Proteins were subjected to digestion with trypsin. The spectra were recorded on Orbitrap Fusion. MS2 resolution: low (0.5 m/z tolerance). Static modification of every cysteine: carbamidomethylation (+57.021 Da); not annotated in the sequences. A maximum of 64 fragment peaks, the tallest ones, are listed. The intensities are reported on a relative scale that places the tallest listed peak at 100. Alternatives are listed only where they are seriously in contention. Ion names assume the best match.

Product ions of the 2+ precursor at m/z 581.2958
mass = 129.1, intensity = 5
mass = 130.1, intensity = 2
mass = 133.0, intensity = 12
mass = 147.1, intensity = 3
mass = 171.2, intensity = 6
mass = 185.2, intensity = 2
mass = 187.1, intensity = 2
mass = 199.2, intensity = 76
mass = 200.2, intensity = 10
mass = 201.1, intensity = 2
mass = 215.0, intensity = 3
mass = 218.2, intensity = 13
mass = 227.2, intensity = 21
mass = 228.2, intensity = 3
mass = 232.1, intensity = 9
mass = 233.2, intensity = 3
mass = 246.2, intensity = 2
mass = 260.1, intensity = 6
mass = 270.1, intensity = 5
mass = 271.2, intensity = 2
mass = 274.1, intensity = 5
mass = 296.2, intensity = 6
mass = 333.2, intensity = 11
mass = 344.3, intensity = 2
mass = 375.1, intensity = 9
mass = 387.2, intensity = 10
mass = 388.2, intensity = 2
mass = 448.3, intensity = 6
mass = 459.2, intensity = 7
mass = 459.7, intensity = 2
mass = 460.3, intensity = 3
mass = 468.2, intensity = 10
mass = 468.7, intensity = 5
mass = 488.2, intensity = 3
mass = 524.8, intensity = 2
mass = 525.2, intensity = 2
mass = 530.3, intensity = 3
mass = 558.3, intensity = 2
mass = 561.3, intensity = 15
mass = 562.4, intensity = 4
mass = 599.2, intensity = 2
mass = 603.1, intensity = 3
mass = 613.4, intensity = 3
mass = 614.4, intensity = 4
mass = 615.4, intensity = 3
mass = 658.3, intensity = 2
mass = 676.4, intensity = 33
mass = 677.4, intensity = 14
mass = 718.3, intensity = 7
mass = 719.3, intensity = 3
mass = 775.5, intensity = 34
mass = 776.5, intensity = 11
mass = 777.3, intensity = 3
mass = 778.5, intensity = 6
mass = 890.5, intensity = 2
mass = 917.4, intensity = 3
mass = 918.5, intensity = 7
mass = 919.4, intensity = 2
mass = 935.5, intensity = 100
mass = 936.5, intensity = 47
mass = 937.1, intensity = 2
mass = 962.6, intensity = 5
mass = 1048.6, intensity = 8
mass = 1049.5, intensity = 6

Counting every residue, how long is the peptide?
The peptide is 10 residues long.

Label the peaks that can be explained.
- 147.1: y1 +K
- 218.2: y2 +A
- 333.2: y3 +D
- 448.3: y4 +D
- 561.3: y5 +L
- 676.4: y6 +D
- 775.5: y7 +V
- 935.5: y8 +C
- 1048.6: y9 +I
- 227.2: b2 +II
- 387.2: b3 +C
- 129.1: y1-H2O
- 658.3: y6-H2O
- 917.4: y8-H2O
- 918.5: y8-NH3
- 199.2: a2
- 468.2: b4-H2O or y8++
- 562.4: y5 13C
- 677.4: y6 13C
- 776.5: y7 13C
- 919.4: y8-NH3 13C
- 936.5: y8 13C
- 1049.5: y9 13C

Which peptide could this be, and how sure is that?
IICVDLDDAK, probability 99%

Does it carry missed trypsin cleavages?
Zero.